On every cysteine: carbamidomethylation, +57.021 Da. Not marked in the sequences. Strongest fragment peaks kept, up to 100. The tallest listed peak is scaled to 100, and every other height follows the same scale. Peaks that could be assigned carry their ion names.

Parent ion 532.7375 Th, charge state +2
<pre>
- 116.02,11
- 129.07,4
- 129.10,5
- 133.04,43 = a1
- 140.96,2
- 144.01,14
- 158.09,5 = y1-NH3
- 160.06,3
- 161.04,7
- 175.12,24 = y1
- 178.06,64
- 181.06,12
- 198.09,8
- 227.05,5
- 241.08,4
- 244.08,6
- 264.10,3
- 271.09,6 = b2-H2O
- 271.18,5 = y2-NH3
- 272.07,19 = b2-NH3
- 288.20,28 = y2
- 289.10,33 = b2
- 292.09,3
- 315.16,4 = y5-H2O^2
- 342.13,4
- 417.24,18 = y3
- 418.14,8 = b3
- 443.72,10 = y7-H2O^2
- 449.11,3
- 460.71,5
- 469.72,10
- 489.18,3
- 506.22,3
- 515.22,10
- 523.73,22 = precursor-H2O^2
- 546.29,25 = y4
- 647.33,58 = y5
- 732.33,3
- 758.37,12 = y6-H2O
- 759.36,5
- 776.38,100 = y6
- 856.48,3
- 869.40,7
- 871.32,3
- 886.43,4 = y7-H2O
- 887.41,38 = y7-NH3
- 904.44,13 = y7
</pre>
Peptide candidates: {"CQETEELR": 0.99}
Monoisotopic mass: 1063.4604 Da; Precursor error: +0.0 ppm; Bonds covered: 7 of 7; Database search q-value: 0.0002; Taxon: Ramazzottius varieornatus; Residues the ladder does not order: none

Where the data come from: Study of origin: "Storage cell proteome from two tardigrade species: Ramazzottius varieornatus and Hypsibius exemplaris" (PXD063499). Species in the dataset: Ramazzottius varieornatus and Hypsibius exemplaris. The sample: material: storage cells; treatment: starved 48 h. Cleavage enzyme: trypsin. Instrument: Orbitrap Exploris 480, HCD.